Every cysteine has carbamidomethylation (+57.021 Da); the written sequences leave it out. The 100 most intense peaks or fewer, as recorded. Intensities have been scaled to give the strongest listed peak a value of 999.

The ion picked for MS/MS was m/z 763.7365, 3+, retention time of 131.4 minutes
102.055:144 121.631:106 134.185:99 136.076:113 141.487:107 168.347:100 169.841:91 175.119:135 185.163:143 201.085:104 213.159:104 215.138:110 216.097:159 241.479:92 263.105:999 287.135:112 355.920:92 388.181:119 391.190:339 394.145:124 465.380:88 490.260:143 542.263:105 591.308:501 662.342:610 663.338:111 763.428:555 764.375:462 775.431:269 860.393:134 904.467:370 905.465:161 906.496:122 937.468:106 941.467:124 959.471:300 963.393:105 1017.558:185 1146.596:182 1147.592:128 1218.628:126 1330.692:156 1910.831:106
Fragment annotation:
102.055  immonium E
175.119  y1
185.163  VI-CO internal
201.085  AE internal
213.159  VI internal
215.138  TL internal
216.097  b2
287.135  b3
388.181  b4
391.190  y3
490.260  y4
591.308  y5
662.342  y6
775.431  y7
860.393  b8
904.467  y8
905.465  y8 isotope
941.467  b9-H2O
959.471  b9
1017.558  y9
1146.596  y10
1147.592  y10 isotope
1330.692  y12
Match: SQATTLEEVIAELEIATVSER (0.99)
Matched intensity: 55%; Observed mass: 2288.188 Da

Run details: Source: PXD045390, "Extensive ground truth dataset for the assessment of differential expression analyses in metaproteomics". The proteins were cleaved with trypsin. MS/MS on Orbitrap Exploris 480, fragmentation by HCD.